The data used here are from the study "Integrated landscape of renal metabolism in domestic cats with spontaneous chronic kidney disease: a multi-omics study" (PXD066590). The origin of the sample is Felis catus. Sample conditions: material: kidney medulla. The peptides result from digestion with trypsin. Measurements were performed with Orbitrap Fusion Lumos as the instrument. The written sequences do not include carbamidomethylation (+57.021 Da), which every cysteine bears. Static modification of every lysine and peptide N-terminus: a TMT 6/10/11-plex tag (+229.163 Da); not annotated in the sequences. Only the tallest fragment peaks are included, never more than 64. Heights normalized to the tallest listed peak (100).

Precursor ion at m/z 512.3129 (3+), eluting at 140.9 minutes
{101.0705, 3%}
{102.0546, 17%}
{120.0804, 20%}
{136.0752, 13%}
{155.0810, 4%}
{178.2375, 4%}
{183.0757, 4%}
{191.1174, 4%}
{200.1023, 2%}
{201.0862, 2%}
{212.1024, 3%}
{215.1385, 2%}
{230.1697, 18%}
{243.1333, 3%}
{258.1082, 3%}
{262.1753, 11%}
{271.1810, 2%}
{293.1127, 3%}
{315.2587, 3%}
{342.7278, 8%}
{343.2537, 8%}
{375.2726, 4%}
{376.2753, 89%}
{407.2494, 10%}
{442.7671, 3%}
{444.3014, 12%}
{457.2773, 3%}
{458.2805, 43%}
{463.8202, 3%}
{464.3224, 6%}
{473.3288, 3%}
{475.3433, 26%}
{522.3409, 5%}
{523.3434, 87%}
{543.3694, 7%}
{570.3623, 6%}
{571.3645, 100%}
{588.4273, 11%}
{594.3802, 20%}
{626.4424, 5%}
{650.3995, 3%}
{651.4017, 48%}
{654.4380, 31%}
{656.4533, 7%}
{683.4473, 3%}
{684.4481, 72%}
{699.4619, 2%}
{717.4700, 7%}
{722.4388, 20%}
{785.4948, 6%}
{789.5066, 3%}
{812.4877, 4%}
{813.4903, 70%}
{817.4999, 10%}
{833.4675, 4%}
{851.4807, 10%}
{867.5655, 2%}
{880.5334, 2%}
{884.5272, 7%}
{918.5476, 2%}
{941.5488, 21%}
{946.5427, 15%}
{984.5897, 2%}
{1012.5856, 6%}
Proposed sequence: IDLIEAGAFK
Chance of being right: 0.99
Could also be: none in contention
Mods: only the fixed ones
Monoisotopic mass: 1533.9172 Da
Error: -0.2 ppm
Matched intensity: 76%
Bond coverage: 9 of 9
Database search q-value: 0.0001
Protein's organism: Felis catus
Ion assignments:
376.2753  y1
523.3434  y2
262.1753  y2(2+)
594.3802  y3
651.4017  y4
722.4388  y5
851.4807  y6
343.2537  b1
458.2805  b2
571.3645  b3
684.4481  b4
813.4903  b5
884.5272  b6
941.5488  b7
1012.5856  b8
833.4675  y6-H2O
315.2587  a1
543.3694  a3
656.4533  a4
785.4948  a5
984.5897  a8
183.0757  int EA-H2O
200.1023  int AGA
201.0862  int EA
215.1385  int IE-CO
243.1333  int IE
258.1082  int EAG
102.0546  imm(E)
120.0804  imm(F)
230.1697  whole tag